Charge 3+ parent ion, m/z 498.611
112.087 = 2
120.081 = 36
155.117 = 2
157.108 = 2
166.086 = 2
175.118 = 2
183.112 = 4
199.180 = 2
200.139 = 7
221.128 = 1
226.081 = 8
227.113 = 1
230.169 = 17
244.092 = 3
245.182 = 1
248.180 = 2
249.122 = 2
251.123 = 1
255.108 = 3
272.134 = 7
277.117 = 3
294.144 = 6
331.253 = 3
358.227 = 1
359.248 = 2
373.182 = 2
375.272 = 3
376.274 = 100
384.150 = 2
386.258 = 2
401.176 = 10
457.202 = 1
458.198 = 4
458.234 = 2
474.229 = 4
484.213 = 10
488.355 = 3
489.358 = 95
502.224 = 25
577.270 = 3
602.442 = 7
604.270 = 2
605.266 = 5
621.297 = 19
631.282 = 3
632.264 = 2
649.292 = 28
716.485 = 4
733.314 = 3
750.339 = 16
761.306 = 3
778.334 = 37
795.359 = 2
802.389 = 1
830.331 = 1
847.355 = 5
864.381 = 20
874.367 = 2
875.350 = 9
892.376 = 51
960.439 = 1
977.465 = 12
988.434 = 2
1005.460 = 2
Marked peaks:
- imm(R-NH3), 112.087
- imm(F), 120.081
- internal-TF-CO, 221.128
- internal-EN-H2O, 226.081
- tag ion, 230.169
- internal-EN, 244.092
- y2^2, 245.182
- internal-TF, 249.122
- b2-NH3, 255.108
- b2, 272.134
- internal-FE, 277.117
- y1-NH3, 359.248
- a3, 373.182
- y1, 376.274
- b3-NH3, 384.150
- b3, 401.176
- a4, 474.229
- b4-H2O, 484.213
- y2, 489.358
- b4, 502.224
- y3, 602.442
- a5, 621.297
- b5-H2O, 631.282
- b5-NH3, 632.264
- b5, 649.292
- y4, 716.485
- a6, 750.339
- b6-NH3, 761.306
- b6, 778.334
- a7, 864.381
- b7-H2O, 874.367
- b7-NH3, 875.350
- b7, 892.376
- a8, 977.465
- b8-NH3, 988.434
- b8, 1005.460
Possible peptides: {"RDETFENIIK[TMT6plex]": "99%"}
Modifications: a TMT 6/10/11-plex tag on K10
Elemental formula: C63[13C]4H109N16[15N]O21
Monoisotopic mass: 1492.8088 Da
Matched intensity: 88%
Cleavages seen: 8 of 9
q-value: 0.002
Protein's organism: Chlamydomonas reinhardtii
Measured neutral mass: 1492.811 Da
Order taken from the database: R1-D2

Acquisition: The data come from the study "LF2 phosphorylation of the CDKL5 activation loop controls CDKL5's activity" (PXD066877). The analysed material came from Chlamydomonas reinhardtii. Experimental condition: method: TMT 6-plex, Q Exactive Plus. Cleaved with trypsin. Note that fragmentation was by HCD.